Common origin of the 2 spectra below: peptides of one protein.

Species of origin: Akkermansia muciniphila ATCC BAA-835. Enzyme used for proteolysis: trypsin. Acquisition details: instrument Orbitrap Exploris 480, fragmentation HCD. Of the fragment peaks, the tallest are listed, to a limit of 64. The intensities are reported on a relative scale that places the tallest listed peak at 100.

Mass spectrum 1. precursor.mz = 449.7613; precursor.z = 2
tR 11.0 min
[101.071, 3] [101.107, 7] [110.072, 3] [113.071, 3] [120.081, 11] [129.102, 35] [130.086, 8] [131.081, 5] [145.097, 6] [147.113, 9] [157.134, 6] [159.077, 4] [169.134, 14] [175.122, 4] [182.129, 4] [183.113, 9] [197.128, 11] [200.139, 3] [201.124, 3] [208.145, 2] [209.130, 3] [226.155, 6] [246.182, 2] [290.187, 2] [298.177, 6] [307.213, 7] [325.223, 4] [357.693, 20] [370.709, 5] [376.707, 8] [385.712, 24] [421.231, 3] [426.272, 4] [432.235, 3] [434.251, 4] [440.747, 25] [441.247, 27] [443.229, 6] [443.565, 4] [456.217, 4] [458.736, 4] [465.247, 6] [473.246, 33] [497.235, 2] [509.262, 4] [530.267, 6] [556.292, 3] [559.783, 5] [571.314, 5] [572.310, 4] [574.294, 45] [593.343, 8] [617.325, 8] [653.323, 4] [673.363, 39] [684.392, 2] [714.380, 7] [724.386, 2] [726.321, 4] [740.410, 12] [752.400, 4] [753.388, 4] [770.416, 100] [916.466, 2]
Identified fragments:
| m/z | ion |
|---|---|
| 770.416 | y7 |
| 574.294 | y5 |
| 673.363 | y6 |
| 473.246 | y4 |
| 441.247 | p-NH3(2+) |
| 385.712 | y7(2+) |
| 169.134 | int. PV-CO |
| 197.128 | int. PV |
| 183.113 | int. VT-H2O |
| 376.707 | y7-H2O(2+) |
| 307.213 | b3-H2O |
| 101.107 | a1 |
| 226.155 | b2 |
| 298.177 | int. PVT |
| 753.388 | y7-NH3 |
| 175.122 | y1 |
| 426.272 | b4 |
| 752.400 | y7-H2O |
| 325.223 | b3 |
| 456.217 | y4-NH3 |
| 209.130 | b2-NH3 |
| 201.124 | int. VT |
| 208.145 | b2-H2O |
Candidate: KPVTPSNR
Reliability: confident, 99%

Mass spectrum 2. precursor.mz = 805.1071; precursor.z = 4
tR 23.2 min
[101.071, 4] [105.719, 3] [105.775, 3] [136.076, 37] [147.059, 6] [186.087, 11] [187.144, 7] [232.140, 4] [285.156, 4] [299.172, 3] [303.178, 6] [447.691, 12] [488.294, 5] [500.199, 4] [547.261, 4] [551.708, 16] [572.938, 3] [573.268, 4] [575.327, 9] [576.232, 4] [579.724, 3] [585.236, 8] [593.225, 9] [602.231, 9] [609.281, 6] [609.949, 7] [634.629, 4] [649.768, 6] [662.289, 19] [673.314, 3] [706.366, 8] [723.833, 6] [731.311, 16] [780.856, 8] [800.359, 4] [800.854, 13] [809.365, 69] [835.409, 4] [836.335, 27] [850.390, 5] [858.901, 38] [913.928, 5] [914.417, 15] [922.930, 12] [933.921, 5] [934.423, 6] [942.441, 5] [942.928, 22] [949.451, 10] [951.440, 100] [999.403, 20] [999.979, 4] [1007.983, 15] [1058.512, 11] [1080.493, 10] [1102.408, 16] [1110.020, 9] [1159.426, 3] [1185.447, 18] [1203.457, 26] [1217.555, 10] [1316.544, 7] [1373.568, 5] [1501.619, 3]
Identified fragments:
| m/z | ion |
|---|---|
| 951.440 | y18(2+) |
| 809.365 | y15(2+) |
| 858.901 | y16(2+) |
| 136.076 | imm Y |
| 836.335 | b6 |
| 1203.457 | b9 |
| 942.928 | y18-NH3(2+) |
| 999.403 | b7 |
| 662.289 | b5 |
| 1185.447 | b9-H2O |
| 1102.408 | b8 |
| 551.708 | b8(2+) |
| 914.417 | y17-NH3(2+) |
| 1007.983 | y19(2+) |
| 800.854 | b13(2+) |
| 922.930 | y17(2+) |
| 186.087 | int. GQ |
| 1058.512 | y20(2+) |
| 1080.493 | y10 |
| 1217.555 | y11 |
| 949.451 | y9 |
| 575.327 | y6 |
| 602.231 | b9(2+) |
| 1110.020 | y21(2+) |
| 593.225 | b9-H2O(2+) |
| 706.366 | y7 |
| 780.856 | y14(2+) |
| 1316.544 | b10 |
| 609.281 | y11(2+) |
| 649.768 | b10-H2O(2+) |
| 723.833 | y13(2+) |
| 303.178 | y3 |
| 850.390 | y16-NH3(2+) |
| 1373.568 | b11 |
| 488.294 | y5 |
| 913.928 | y17-H2O(2+) |
| 942.441 | y18-H2O(2+) |
| 634.629 | y18(3+) |
| 101.071 | imm Q |
| 800.359 | y15-H2O(2+) |
| 547.261 | b4 |
| 232.140 | y2 |
| 573.268 | y16(3+) isotope |
| 285.156 | int. GQV |
| 835.409 | y8 |
| 500.199 | b7(2+) |
| 299.172 | int. IGQ |
| 572.938 | y16(3+) |
| 673.314 | y12(2+) |
| 1501.619 | b12 |
Candidate: RFNEDC[Propionamide]YCTIGQVGNTQHMNEMSGKAGR
Reliability: fairly confident, 90%

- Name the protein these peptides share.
  Large ribosomal subunit protein uL2 (rplB, B2UMT7).

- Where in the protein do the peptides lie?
  KPVTPSNR (7-14), RFNEDCYCTIGQVGNTQHMNEMSGKAGR (183-210).

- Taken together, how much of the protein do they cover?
  13% coverage, from 36 of 278 residues.